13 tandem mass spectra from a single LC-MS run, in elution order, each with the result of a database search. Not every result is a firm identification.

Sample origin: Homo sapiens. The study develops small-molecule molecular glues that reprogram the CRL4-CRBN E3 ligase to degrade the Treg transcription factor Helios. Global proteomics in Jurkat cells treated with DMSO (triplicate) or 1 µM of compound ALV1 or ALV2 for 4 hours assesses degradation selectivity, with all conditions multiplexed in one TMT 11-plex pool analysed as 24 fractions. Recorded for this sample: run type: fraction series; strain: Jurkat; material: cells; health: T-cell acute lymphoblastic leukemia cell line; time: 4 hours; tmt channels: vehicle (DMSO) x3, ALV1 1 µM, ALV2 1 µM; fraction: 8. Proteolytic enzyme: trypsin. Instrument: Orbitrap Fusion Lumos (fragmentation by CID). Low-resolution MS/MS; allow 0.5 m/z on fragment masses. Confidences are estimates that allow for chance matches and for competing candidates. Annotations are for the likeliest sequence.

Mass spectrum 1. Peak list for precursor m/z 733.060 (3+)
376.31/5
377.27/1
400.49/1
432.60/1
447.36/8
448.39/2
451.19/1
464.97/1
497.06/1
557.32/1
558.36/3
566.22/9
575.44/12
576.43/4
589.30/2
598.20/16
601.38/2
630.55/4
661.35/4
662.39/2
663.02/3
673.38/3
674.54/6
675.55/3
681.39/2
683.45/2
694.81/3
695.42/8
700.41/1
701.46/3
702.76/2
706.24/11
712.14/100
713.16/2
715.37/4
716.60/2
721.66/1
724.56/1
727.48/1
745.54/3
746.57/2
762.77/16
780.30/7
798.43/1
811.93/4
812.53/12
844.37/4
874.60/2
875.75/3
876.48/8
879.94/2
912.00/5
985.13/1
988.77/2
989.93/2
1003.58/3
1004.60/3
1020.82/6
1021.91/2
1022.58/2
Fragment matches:
  376.31 y1 +K(tmt)
  447.36 y2 +A
  575.44 y3 +Q
  674.54 y4 +V
  745.54 y5 +A
  874.60 y6 +E
  1003.58 y7 +E
  598.20 b6²⁺
  762.77 b9²⁺ +EEA
  811.93 b10²⁺ +V
  558.36 y3-NH3
  377.27 y1 M+1
  448.39 y2 M+1
  576.43 y3 M+1
  675.55 y4 M+1
  746.57 y5 M+1
Leading candidate: (tmt)-K(tmt)M(ox)EESDEEAVQAK(tmt), 99%

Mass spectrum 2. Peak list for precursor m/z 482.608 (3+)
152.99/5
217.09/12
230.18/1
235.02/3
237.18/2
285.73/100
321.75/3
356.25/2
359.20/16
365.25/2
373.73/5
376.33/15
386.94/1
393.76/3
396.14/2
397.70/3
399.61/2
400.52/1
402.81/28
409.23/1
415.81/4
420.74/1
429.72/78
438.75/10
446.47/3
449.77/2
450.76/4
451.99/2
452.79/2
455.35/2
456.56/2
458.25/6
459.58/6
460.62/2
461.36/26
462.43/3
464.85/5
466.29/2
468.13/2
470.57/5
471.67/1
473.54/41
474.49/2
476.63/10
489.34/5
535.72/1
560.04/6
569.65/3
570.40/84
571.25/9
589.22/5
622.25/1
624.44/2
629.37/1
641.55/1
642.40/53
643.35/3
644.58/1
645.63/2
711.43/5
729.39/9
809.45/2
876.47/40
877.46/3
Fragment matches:
  376.33 y1 +K(tmt)
  473.54 y2 +P
  237.18 y2²⁺
  570.40 y3 +P
  285.73 y3²⁺
  359.20 y4²⁺ +M(ox)
  402.81 y5²⁺ +S
  642.40 b4
  321.75 b4²⁺
  729.39 b5 +S
  876.47 b6 +M(ox)
  438.75 b6²⁺
  455.35 y2-H2O
  393.76 y5-H2O²⁺
  711.43 b5-H2O
  356.25 b5-H2O²⁺
  429.72 b6-H2O²⁺
  476.63 parent-H2O³⁺
  474.49 y2 M+1
  571.25 y3 M+1
  643.35 b4 M+1
  877.46 b6 M+1
Leading candidate: (tmt)-SEPVSM(ox)PPK(tmt), 99%

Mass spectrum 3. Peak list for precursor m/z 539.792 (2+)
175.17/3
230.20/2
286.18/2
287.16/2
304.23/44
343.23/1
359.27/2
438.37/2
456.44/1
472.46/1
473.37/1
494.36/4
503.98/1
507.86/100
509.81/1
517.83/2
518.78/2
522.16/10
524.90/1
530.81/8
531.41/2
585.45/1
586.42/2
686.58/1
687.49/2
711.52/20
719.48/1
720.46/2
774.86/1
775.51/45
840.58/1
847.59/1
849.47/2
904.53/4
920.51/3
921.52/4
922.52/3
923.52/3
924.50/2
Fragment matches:
  175.17 y1 +R
  304.23 y2 +E
  775.51 b5
  904.53 b6 +E
  530.81 parent-H2O²⁺
Leading candidate: (tmt)-LLM(ox)GDER, 99%

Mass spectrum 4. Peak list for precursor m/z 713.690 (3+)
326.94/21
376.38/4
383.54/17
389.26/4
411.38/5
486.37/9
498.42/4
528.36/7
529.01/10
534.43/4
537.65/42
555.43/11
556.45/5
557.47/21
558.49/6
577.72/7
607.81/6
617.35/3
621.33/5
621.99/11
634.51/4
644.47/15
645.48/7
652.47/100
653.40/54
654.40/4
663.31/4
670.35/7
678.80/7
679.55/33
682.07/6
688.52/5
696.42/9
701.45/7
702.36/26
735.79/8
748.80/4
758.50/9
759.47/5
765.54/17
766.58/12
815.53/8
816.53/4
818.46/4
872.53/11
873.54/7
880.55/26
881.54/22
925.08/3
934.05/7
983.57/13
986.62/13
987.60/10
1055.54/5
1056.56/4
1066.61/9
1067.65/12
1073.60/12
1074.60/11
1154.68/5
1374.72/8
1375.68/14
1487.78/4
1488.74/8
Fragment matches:
  411.38 y3 +HVR
  498.42 y4 +S
  555.43 y5 +G
  652.47 y6 +P
  326.94 y6²⁺
  765.54 y7 +L
  383.54 y7²⁺
  880.55 y8 +D
  1066.61 y9 +W
  486.37 b4
  557.47 b5 +A
  644.47 b6 +S
  701.45 b7 +G
  758.50 b8 +G
  815.53 b9 +G
  872.53 b10 +G
  986.62 b11 +N
  1073.60 b12 +S
  537.65 b12²⁺
  1374.72 b14 +WD
  1487.78 b15 +L
  818.46 y17-H2O²⁺
  1055.54 b12-H2O
  556.45 y5 M+1
  558.49 b5 M+1
  645.48 b6 M+1
  653.40 y6 M+1
  759.47 b8 M+1
  816.53 b9 M+1
  873.54 b10 M+1
Leading candidate: (tmt)-AGGAASGGGGNSWDLPGSHVR, 99%

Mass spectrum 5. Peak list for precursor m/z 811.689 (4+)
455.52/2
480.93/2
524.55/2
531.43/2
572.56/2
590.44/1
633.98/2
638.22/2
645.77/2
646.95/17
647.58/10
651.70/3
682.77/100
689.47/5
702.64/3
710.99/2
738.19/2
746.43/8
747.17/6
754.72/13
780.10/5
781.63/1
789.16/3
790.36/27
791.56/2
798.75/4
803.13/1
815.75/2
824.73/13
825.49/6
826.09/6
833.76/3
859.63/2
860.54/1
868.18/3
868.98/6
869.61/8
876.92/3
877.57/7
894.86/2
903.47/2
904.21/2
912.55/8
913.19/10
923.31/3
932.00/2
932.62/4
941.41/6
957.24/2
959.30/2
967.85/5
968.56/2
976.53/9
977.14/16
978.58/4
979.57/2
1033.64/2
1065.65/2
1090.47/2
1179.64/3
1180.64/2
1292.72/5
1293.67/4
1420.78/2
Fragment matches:
  682.77 y10²⁺
  746.43 y11²⁺ +Q
  868.98 y14²⁺ +SAS
  912.55 y15²⁺ +S
  976.53 y16²⁺ +Q
  689.47 b5
  877.57 b7 +TS
  978.58 b8 +T
  1065.65 b9 +S
  1179.64 b10 +N
  646.95 b11²⁺ +I
  754.72 b13²⁺ +QS
  876.92 b16²⁺ +SAS
  824.73 b15-H2O²⁺
  868.18 b16-H2O²⁺
  932.00 b17-H2O²⁺
  790.36 b6 or y12²⁺
  979.57 b8 M+1
  1180.64 b10 M+1
Leading candidate: (tmt)-SLTSATSTSNIQSSASQPPRPQQGQVK(tmt), 99%

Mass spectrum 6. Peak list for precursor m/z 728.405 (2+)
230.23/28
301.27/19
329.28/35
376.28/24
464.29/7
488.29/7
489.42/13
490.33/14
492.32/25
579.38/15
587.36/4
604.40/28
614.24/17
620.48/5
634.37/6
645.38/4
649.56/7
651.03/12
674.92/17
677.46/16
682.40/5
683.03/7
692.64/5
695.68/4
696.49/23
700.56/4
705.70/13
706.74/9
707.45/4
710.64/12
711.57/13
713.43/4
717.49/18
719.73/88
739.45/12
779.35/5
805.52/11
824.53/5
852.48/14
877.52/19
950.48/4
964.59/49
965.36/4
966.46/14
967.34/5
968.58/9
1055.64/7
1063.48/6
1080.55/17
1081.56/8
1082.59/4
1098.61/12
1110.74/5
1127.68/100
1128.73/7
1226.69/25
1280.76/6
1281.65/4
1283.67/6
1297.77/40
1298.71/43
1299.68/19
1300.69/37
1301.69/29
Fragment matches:
  376.28 y1 +K(tmt)
  490.33 y2 +N
  604.40 y3 +N
  717.49 y4 +L
  877.52 y5 +C(cam)
  964.59 y6 +S
  1127.68 y7 +Y
  329.28 b1 +(tmt)-V
  492.32 b2 +Y
  579.38 b3 +S
  739.45 b4 +C(cam)
  852.48 b5 +L
  966.46 b6 +N
  1080.55 b7 +N
  587.36 y3-NH3
  700.56 y4-NH3
  1063.48 b7-NH3
  301.27 a1
  464.29 a2
  824.53 a5
  719.73 parent-H2O²⁺
  967.34 b6 M+1
  1081.56 b7 M+1
  1128.73 y7 M+1
Leading candidate: (tmt)-VYSC(cam)LNNK(tmt), 99%

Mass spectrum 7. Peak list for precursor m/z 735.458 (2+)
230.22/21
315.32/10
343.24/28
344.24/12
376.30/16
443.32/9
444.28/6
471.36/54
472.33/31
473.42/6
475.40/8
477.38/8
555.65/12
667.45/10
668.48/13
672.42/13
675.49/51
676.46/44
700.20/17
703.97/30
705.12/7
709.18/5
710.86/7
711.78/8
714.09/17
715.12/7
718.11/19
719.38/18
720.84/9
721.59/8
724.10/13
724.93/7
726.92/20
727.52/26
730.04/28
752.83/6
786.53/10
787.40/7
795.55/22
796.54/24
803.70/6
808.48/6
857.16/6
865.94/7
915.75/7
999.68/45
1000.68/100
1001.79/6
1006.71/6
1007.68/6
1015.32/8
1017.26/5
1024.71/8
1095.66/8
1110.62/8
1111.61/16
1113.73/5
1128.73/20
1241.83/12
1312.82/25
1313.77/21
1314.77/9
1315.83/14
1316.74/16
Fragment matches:
  376.30 y1 +K(tmt)
  477.38 y2 +T
  675.49 y4 +PT
  999.68 y7 +PVQ
  343.24 b1 +(tmt)-L
  471.36 b2 +Q
  667.45 b4 +PV
  795.55 b5 +Q
  786.53 y5-NH3
  1110.62 y8-NH3
  315.32 a1
  443.32 a2
Leading candidate: (tmt)-LQPVQPTTK(tmt), 99%

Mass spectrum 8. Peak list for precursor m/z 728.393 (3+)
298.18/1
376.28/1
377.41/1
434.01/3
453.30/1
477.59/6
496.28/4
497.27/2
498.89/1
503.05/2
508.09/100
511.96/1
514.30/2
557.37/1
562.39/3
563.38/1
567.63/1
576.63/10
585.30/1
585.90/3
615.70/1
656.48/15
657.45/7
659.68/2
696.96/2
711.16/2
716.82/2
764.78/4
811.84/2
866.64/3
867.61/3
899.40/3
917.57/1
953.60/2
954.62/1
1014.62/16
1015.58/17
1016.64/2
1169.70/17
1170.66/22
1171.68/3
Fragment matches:
  562.39 y3 +GEK(tmt)
  1014.62 y7
  508.09 y7²⁺
  659.68 y10²⁺ +SSE
  764.78 y12²⁺ +PI
  557.37 b3 +(tmt)-QAQ
  656.48 b4 +V
  866.64 b6 +PI
  953.60 b7 +S
  1169.70 b9 +SE
  576.63 b9-H2O²⁺
  563.38 y3 M+1
  657.45 b4 M+1
Leading candidate: (tmt)-QAQVPISSEPPEEGEK(tmt), 99%

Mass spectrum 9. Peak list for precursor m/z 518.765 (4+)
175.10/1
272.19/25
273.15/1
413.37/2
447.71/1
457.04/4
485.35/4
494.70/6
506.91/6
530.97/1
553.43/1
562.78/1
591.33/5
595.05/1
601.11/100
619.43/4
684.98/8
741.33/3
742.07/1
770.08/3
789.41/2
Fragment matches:
  272.19 y2 +PR
  591.33 y5 +GFD
  506.91 b6²⁺
  619.43 b8²⁺ +PQ
  413.37 b8³⁺
  684.98 b9²⁺ +M
  457.04 b9³⁺
  741.33 b10²⁺ +L
  494.70 b10³⁺
  770.08 b11²⁺ +G
  601.11 b13³⁺ +FD
Leading candidate: (tmt)-TFYPHHPQMLGFDPR, 99%

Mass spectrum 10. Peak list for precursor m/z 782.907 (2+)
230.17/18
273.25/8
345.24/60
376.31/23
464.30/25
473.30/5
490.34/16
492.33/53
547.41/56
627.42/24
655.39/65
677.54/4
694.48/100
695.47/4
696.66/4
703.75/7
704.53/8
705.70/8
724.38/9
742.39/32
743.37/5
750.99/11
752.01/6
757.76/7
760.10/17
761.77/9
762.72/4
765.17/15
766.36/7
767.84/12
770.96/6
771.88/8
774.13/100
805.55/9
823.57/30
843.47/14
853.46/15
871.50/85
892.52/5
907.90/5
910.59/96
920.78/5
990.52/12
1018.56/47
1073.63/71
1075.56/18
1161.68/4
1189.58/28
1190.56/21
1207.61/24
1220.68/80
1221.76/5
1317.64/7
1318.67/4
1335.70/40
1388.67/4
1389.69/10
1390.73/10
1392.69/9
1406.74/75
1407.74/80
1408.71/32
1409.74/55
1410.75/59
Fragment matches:
  376.31 y1 +K(tmt)
  490.34 y2 +N
  547.41 y3 +G
  694.48 y4 +F
  823.57 y5 +E
  910.59 y6 +S
  1073.63 y7 +Y
  1220.68 y8 +F
  345.24 b1 +(tmt)-D
  492.33 b2 +F
  655.39 b3 +Y
  742.39 b4 +S
  871.50 b5 +E
  1018.56 b6 +F
  1075.56 b7 +G
  1189.58 b8 +N
  473.30 y2-NH3
  677.54 y4-NH3
  805.55 y5-H2O
  892.52 y6-H2O
  724.38 b4-H2O
  853.46 b5-H2O
  464.30 a2
  627.42 a3
  843.47 a5
  990.52 a6
  1161.68 a8
  774.13 parent-H2O²⁺
  695.47 y4 M+1
  743.37 b4 M+1
  1190.56 b8 M+1
  1221.76 y8 M+1
Leading candidate: (tmt)-DFYSEFGNK(tmt), 99%

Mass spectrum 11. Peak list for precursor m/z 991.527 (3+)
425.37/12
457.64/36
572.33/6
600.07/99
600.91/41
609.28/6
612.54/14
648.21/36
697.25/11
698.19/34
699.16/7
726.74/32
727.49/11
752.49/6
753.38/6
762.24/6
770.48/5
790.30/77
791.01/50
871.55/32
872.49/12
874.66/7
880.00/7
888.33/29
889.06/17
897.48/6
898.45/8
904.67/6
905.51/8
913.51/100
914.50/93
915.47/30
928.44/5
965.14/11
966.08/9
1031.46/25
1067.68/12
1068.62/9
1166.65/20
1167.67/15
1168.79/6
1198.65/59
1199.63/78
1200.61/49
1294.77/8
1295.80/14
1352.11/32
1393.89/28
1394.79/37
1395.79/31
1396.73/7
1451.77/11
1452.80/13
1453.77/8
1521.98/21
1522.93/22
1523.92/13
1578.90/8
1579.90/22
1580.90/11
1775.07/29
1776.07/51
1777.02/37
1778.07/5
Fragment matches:
  572.33 y5
  913.51 y8 +PPM(ox)
  1198.65 y11 +PGM
  600.07 y11²⁺
  1394.79 y13 +PV
  1451.77 y14 +G
  726.74 y14²⁺
  1579.90 y15 +Q
  770.48 b7
  871.55 b8 +T
  1067.68 b10 +PV
  612.54 b12²⁺ +VG
  1294.77 b13 +A
  1393.89 b14 +V
  1521.98 b15 +Q
  1578.90 b16 +G
  1775.07 b18 +PV
  888.33 b18²⁺
  965.14 b20²⁺ +PG
  790.30 b16²⁺ or y15²⁺
  872.49 b8 M+1
  1068.62 b10 M+1
  1395.79 y13 M+1
  1522.93 b15 M+1
  1580.90 y15 M+1
Leading candidate: (tmt)-AVQGGGATPVVGAVQGPVPGMPPM(ox)TQAPR, 80% / (tmt)-AVQGGGATPVVGAVQGPVPGM(ox)PPMTQAPR, 5%

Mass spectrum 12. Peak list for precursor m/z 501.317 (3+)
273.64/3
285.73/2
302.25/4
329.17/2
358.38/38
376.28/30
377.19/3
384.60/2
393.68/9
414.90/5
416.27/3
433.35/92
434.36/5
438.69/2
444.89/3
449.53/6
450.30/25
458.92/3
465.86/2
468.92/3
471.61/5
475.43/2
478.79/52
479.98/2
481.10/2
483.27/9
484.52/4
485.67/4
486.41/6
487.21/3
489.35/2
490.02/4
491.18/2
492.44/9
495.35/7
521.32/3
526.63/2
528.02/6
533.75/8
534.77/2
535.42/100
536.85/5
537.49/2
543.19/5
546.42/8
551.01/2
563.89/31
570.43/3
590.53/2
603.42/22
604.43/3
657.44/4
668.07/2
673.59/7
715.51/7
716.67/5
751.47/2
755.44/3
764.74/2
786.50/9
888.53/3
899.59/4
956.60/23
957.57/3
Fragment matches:
  376.28 y1 +K(tmt)
  433.35 y2 +G
  546.42 y3 +L
  603.42 y4 +G
  786.50 b5
  393.68 b5²⁺
  899.59 b6 +L
  450.30 b6²⁺
  956.60 b7 +G
  478.79 b7²⁺
  535.42 b8²⁺ +L
  563.89 b9²⁺ +G
  358.38 y1-H2O
  416.27 y2-NH3
  377.19 y1 M+1
  434.36 y2 M+1
  604.43 y4 M+1
  957.57 b7 M+1
Leading candidate: (tmt)-VENTLLGLGK(tmt), 99%

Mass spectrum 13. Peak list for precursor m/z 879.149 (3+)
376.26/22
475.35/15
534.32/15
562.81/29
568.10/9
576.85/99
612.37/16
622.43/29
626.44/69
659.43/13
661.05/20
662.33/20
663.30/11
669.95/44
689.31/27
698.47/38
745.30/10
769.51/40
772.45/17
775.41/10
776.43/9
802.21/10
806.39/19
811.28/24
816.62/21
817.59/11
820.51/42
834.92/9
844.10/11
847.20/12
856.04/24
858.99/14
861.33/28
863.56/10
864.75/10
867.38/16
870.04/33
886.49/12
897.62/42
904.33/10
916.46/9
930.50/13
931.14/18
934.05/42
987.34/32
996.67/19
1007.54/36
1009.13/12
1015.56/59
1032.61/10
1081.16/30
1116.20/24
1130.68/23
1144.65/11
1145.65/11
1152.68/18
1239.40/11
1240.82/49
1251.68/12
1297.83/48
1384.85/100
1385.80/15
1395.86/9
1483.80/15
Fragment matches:
  376.26 y1 +K(tmt)
  475.35 y2 +V
  622.43 y3 +F
  769.51 y4 +F
  897.62 y5 +Q
  996.67 y6 +V
  1240.82 y8 +PF
  1297.83 y9 +G
  1384.85 y10 +S
  1483.80 y11 +V
  811.28 y12²⁺ +H
  659.43 b4
  772.45 b5 +I
  886.49 b6 +N
  1015.56 b7 +E
  1152.68 b8 +H
  576.85 b8²⁺
  1251.68 b9 +V
  626.44 b9²⁺
  669.95 b10²⁺ +S
  1395.86 b11 +G
  698.47 b11²⁺
  820.51 b13²⁺ +PF
  870.04 b14²⁺ +V
  934.05 b15²⁺ +Q
  1007.54 b16²⁺ +F
  1081.16 b17²⁺ +F
  1130.68 b18²⁺ +V
  661.05 b10-H2O²⁺
  1385.80 y10 M+1
Leading candidate: (tmt)-TAEQINEHVSGPFVQFFVK(tmt), 99%